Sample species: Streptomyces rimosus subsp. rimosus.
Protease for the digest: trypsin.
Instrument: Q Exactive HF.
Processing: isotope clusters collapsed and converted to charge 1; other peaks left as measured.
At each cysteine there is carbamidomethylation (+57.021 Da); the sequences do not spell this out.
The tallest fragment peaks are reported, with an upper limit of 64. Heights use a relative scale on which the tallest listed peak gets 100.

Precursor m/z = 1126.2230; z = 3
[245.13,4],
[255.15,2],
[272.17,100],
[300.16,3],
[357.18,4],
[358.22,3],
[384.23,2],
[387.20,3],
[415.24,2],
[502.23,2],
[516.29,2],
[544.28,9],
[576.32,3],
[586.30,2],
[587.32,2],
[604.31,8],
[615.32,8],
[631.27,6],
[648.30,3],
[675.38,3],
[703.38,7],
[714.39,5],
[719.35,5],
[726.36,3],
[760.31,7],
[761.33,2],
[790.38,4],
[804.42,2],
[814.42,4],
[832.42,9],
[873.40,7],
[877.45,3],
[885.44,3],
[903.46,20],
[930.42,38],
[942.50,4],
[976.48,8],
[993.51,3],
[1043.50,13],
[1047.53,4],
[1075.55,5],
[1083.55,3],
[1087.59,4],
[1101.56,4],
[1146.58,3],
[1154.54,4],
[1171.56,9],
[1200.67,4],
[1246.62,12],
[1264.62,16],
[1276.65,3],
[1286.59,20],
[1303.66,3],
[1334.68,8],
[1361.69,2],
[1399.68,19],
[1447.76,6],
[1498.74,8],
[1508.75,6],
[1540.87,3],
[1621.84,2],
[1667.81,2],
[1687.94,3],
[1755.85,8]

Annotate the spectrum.
245.13 → int PF
255.15 → y2-NH3
272.17 → y2
300.16 → int VEA
357.18 → int LDQ
358.22 → int PFL
384.23 → b5
387.20 → y3
502.23 → y4
544.28 → int PFLGE
576.32 → a7
586.30 → b7-H2O
604.31 → b7
615.32 → int PFLGEA
631.27 → y5
675.38 → a8
703.38 → b8
760.31 → y6
814.42 → b9-H2O
832.42 → b9
873.40 → y7
903.46 → b10
930.42 → y8
1043.50 → y9
1083.55 → b12-H2O
1101.56 → b12
1154.54 → y10-NH3
1171.56 → y10
1246.62 → b13-H2O
1264.62 → b13
1286.59 → y11
1361.69 → b14
1399.68 → y12
1498.74 → y13
1508.75 → b15
1621.84 → b16
1755.85 → y16

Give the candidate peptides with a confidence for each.
1. ALAGAGYVEAPTYPFLGEAVLDQLGLEEDDPR [confident]

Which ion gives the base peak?
That peak, m/z 272.17, is y2: the last 2 residues (PR), charge 1+.

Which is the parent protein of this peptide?
Phenylalanine--tRNA ligase beta subunit (pheT, A0ABY3ZAC5), residues 517 to 548.

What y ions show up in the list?
y2, y3, y4, y5, y6, y7, y8, y9, y10, y11, y12, y13 and y16.

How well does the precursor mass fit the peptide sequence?
By calculation the m/z is 1126.2243, which means an error of -1.2 ppm.